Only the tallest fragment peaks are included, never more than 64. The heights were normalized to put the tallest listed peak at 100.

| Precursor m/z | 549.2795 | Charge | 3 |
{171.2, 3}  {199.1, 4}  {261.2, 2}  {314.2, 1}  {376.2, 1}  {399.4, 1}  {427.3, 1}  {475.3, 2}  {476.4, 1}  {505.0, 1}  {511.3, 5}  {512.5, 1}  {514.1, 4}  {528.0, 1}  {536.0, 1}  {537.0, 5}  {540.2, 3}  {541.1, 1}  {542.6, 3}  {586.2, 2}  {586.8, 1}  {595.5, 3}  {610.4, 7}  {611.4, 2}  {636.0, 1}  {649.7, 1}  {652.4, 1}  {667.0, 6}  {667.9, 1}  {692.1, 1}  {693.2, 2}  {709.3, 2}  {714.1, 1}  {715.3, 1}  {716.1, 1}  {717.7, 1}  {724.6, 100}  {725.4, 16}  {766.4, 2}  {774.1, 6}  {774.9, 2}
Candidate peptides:
1. VVDLIEHMYAVDNK (confidence 0.99)
Modifications: none; Molecular formula: C73H116N18O23S; Calculated monoisotopic mass: 1644.8181 Da; Error: -0.9 ppm; Intensity explained: 63%; Measured neutral mass: 1644.817 Da
Fragment assignments: 171.2 is a2, 199.1 is b2, 540.2 is b5, 610.4 is y10(2+), 667.0 is y11(2+), 724.6 is y12(2+), 774.1 is y13(2+)

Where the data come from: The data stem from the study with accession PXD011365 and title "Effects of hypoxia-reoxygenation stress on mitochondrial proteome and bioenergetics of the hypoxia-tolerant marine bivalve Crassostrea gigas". Biological source: Magallana gigas. Sample details: material: gill mitochondria; extract: phosphoprotein-enriched mitochondrial proteins. Digestion was done with trypsin. Fragment m/z values are accurate only to about 0.5.